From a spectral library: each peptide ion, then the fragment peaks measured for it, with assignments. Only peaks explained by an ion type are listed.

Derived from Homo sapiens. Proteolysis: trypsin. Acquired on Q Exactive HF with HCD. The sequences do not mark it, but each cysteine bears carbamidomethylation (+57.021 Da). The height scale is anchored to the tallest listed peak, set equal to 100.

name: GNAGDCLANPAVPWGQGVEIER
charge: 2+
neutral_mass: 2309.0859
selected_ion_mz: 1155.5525
ions:
  - [175.119, 4, "y(1)"]
  - [304.161, 2, "y(2)"]
  - [417.246, 2, "y(3)"]
  - [546.291, 2, "y(4)"]
  - [558.161, 2, "b(6)-NH3"]
  - [575.191, 2, "b(6)"]
  - [671.248, 4, "b(7)-NH3"]
  - [688.269, 2, "b(7)"]
  - [702.379, 3, "y(6)"]
  - [741.302, 2, "b(8)-H2O"]
  - [742.284, 7, "b(8)-NH3"]
  - [759.313, 3, "b(8)"]
  - [855.345, 2, "b(9)-H2O"]
  - [856.323, 6, "b(9)-NH3"]
  - [873.353, 4, "b(9)"]
  - [887.460, 4, "y(8)"]
  - [1123.494, 6, "b(12)-NH3"]
  - [1140.515, 9, "b(12)"]
  - [1153.564, 3, "y(10)-NH3"]
  - [1170.592, 100, "y(10)"]
  - [1269.661, 9, "y(11)"]
  - [1340.697, 3, "y(12)"]
  - [1437.750, 40, "y(13)"]
  - [1551.793, 10, "y(14)"]
  - [1622.834, 8, "y(15)"]
Confidence in the match: 0.99

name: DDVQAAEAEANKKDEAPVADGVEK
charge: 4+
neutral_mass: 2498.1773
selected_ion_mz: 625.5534
ions:
  - [101.071, 21, "imm Q"]
  - [102.055, 29, "imm E"]
  - [129.102, 60, "y(1)-H2O"]
  - [147.113, 55, "y(1)"]
  - [203.066, 56, "a(2)"]
  - [231.062, 96, "b(2)"]
  - [272.125, 29, "int. AAE"]
  - [330.129, 25, "b(3)"]
  - [407.719, 70, "y(8)++"]
  - [432.245, 38, "y(4)"]
  - [547.273, 20, "y(5)"]
  - [618.309, 56, "y(6)"]
  - [681.338, 28, "y(20)+++"]
  - [681.674, 41, "y(20)+++ iso1"]
  - [717.383, 22, "y(7)"]
  - [814.432, 100, "y(8)"]
  - [885.955, 31, "y(17)++"]
  - [950.468, 33, "y(18)++"]
  - [985.992, 39, "y(19)++"]
  - [1021.507, 24, "y(20)++"]
Confidence in the match: 0.99

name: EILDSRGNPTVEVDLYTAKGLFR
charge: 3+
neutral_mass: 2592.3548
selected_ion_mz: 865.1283
ions:
  - [120.081, 49, "imm F"]
  - [136.076, 54, "imm Y"]
  - [171.114, 35, "int. GL"]
  - [175.119, 24, "y(1)"]
  - [201.124, 22, "int. TV"]
  - [215.140, 72, "a(2)"]
  - [229.119, 26, "int. LD"]
  - [243.135, 48, "b(2)"]
  - [492.294, 47, "y(4)"]
  - [533.276, 35, "b(10)-H2O++"]
  - [533.769, 26, "b(10)-NH3++"]
  - [534.815, 29, "y(9)++"]
  - [582.809, 27, "b(11)-H2O++"]
  - [620.391, 32, "y(5)"]
  - [641.319, 22, "int. PTVEVD"]
  - [656.332, 28, "b(12)++"]
  - [691.435, 33, "y(6)"]
  - [696.360, 28, "b(6)-H2O"]
  - [792.476, 89, "y(7)"]
  - [859.464, 49, "p-NH3+++"]
  - [867.432, 26, "b(8)-H2O"]
  - [885.442, 59, "b(8)"]
  - [955.539, 100, "y(8)"]
  - [1068.627, 31, "y(9)"]
  - [1083.554, 27, "b(10)"]
  - [1084.549, 35, "b(10) iso1"]
  - [1182.609, 35, "b(11)"]
  - [1183.646, 99, "y(10)"]
  - [1282.720, 32, "y(11)"]
  - [1311.653, 37, "b(12)"]
  - [1411.755, 38, "y(12)"]
  - [1525.748, 33, "b(14)"]
Confidence in the match: 0.99